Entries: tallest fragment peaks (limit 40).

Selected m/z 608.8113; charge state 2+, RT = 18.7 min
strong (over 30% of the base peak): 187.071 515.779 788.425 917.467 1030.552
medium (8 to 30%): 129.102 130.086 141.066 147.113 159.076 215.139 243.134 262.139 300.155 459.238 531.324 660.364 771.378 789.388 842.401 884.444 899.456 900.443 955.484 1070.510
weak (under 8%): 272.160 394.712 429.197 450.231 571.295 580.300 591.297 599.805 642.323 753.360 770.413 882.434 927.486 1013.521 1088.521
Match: GEIEQERLDK (prob. 50%) / GEIEQERIDK (prob. 50%)
Leucine and isoleucine cannot be told apart here.
Measured neutral mass: 1215.608 Da
Labelled peaks, taking the likeliest candidate: 129.102 (y1-H2O); 130.086 (y1-NH3); 147.113 (y1); 159.076 (a2); 187.071 (b2); 215.139 (internal EI-CO); 243.134 (internal EI); 262.139 (y2); 272.160 (a3); 300.155 (b3); 394.712 (y6++); 429.197 (b4); 450.231 (y7-H2O++); 459.238 (y7++); 515.779 (y8++); 531.324 (y4); 571.295 (y9-H2O++); 580.300 (y9++); 599.805 (p-H2O++); 660.364 (y5); 770.413 (y6-H2O); 788.425 (y6); 842.401 (b7); 899.456 (y7-H2O); 900.443 (y7-NH3); 917.467 (y7); 927.486 (a8); 955.484 (b8); 1013.521 (y8-NH3); 1030.552 (y8); 1070.510 (b9)

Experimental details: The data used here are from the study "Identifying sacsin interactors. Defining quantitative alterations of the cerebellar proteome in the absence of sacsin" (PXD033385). Species in the dataset: Homo sapiens and Mus musculus. Sample details: strain: C57BL/6; material: cerebellum; genotype: wild type; extract: whole tissue lysate (8 M urea); method: Orbitrap Exploris 480. The digesting enzyme was trypsin. Dissociation method: HCD.